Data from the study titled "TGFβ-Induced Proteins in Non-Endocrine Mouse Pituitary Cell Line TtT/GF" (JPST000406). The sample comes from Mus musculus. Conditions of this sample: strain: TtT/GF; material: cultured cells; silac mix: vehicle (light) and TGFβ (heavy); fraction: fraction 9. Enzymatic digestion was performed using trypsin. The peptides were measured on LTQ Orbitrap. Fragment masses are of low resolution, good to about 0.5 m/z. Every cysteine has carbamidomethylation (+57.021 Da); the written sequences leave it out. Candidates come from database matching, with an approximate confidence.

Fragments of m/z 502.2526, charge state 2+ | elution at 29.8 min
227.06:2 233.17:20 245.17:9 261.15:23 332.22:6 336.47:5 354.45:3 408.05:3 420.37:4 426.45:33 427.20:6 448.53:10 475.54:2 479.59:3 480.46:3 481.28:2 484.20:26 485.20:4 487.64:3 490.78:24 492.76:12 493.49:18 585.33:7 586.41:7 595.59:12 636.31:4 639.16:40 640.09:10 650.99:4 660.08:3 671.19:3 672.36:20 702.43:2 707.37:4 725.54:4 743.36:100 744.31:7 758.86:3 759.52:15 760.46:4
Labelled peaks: 233.17 (a2), 261.15 (b2), 332.22 (b3), 427.20 (y3), 484.20 (y4), 485.20 (y4+i), 493.49 (precursor-H2O^2), 585.33 (y5), 672.36 (y6), 743.36 (y7), 744.31 (y7+i)
Hits:
#1 FIASTGMDR[+6.0201] 0.99
Precursor mass error: +0.6 ppm | Cleavages seen: 5 of 8 | Source protein: Pre-mRNA-processing factor 19 (Prpf19, Q99KP6) | Location: 489-497 | Order not shown by the fragments: F1-I2, M7-R9